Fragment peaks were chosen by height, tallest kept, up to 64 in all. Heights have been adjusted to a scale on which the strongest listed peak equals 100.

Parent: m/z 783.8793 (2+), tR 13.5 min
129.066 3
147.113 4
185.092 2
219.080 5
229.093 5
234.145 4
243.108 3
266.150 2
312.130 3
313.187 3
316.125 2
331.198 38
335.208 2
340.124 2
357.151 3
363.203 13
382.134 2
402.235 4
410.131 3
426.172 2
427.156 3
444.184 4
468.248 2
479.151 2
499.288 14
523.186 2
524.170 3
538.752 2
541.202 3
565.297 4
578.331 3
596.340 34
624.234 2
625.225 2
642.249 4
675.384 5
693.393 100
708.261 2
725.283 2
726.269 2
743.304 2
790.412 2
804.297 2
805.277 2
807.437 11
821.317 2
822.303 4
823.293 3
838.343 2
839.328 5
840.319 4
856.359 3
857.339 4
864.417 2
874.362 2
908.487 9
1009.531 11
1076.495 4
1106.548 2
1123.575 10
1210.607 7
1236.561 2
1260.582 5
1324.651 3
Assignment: GANNSNTTNPPPAPSK
Posterior probability: 0.99
Molecular formula: C64H103N21O25; Share of listed intensity explained: 81%; Neutral mass: 1565.744 Da; Stretches of unproven order: G1-A2
Peak assignments: 129.066 is b2 | 147.113 is y1 | 185.092 is internal-PS | 229.093 is internal-NN | 234.145 is y2 | 243.108 is b3 | 266.150 is internal-PPA | 313.187 is y3-H2O | 316.125 is internal-NNS | 331.198 is y3 | 340.124 is b4-NH3 | 357.151 is b4 | 363.203 is internal-PPPA | 402.235 is y4 | 426.172 is b5-H2O | 427.156 is b5-NH3 | 444.184 is b5 | 499.288 is y5 | 541.202 is b6-NH3 | 578.331 is y6-H2O | 596.340 is y6 | 642.249 is b7-NH3 | 675.384 is y7-H2O | 693.393 is y7 | 790.412 is y8-NH3 | 807.437 is y8 | 856.359 is b9-H2O | 857.339 is b9-NH3 | 874.362 is b9 | 908.487 is y9 | 1009.531 is y10 | 1106.548 is y11-NH3 | 1123.575 is y11 | 1210.607 is y12 | 1236.561 is b13 | 1324.651 is y13

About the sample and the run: Fragmentation was carried out by HCD. Source: synthetic peptides.